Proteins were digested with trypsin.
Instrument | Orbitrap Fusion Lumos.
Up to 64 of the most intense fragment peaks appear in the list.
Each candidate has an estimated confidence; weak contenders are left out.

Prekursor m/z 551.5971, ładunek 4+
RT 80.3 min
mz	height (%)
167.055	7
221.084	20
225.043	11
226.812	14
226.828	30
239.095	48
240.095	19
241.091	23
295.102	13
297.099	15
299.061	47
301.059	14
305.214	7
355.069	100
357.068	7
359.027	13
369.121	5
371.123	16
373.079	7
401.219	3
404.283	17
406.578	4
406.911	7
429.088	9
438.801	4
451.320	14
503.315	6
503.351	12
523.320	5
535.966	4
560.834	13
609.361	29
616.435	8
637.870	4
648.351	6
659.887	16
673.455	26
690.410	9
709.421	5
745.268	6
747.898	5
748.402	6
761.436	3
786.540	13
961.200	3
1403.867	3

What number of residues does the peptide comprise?
15 residues in total.

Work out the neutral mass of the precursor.
First m/z − 1.00728, then × 4: 2202.359 Da.

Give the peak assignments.
mz,ion
438.801,y5^2+
560.834,y7^2+ +DE
609.361,y8^2+ +P
406.578,y8^3+
659.887,y9^2+ +T
709.421,y10^2+ +V
404.283,b1 +[+304.2071]-V
503.351,b2 +V
616.435,b3 +L
673.455,b4 +G
786.540,b5 +L
305.214,tag ion

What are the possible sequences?
[+304.2071]-VVLGLVTPDEGVIK[+304.2071]R, probability 99%

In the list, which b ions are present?
b1, b2, b3, b4 and b5.

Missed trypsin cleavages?
1, located after K14.

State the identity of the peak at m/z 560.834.
At m/z 560.834 the ion is y7^2+, which denotes the last 7 residues (DEGVIKR), charge 2+.